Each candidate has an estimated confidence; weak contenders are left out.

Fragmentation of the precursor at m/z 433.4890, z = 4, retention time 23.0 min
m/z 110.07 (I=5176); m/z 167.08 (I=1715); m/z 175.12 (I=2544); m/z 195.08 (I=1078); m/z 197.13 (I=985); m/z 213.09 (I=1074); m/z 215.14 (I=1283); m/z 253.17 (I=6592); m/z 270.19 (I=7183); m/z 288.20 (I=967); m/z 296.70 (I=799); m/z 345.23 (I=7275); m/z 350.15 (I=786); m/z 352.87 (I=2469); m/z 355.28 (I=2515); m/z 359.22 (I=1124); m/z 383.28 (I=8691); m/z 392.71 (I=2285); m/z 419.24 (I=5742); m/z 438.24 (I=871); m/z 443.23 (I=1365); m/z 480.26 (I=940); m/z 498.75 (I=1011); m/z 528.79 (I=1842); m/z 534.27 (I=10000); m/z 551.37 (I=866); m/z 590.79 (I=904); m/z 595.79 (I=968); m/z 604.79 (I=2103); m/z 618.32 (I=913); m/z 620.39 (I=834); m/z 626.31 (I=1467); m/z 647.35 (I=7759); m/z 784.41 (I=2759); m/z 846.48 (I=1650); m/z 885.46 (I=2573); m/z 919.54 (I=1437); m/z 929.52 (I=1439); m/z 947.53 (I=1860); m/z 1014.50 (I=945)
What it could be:
* LRLPAS(-h2o)PETHLDMLR | medium
* LRLPASPE(-h2o)THLDMLR | very low
Too few site-determining ions to place the modification firmly.
From protein: Receptor tyrosine-protein kinase erbB-2 (ERBB2, P04626)
Protein's organism: Homo sapiens
Measured neutral mass: 1729.927 Da
Interpreted peaks, taking the likeliest candidate: 110.07 immonium H, 167.08 internal-S(-h2o)P, 175.12 y1, 253.17 b2-NH3, 270.19 b2, 288.20 y2, 355.28 a3, 359.22 b7++, 383.28 b3, 392.71 y6++, 419.24 y3, 438.24 b12+++, 443.23 y7++, 498.75 y8-H2O++, 534.27 y4, 551.37 b5, 590.79 y10++, 620.39 b6, 626.31 y11++, 647.35 y5, 784.41 y6, 846.48 b8, 885.46 y7, 919.54 a9, 929.52 b9-H2O, 947.53 b9, 1014.50 y8

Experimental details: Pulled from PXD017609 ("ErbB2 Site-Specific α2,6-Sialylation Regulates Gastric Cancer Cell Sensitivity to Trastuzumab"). Derived from Homo sapiens. Recorded for this sample: material: ErbB2 immunoprecipitate, gel band. Cleaved with trypsin. Fragmentation: HCD; instrument: Orbitrap Fusion.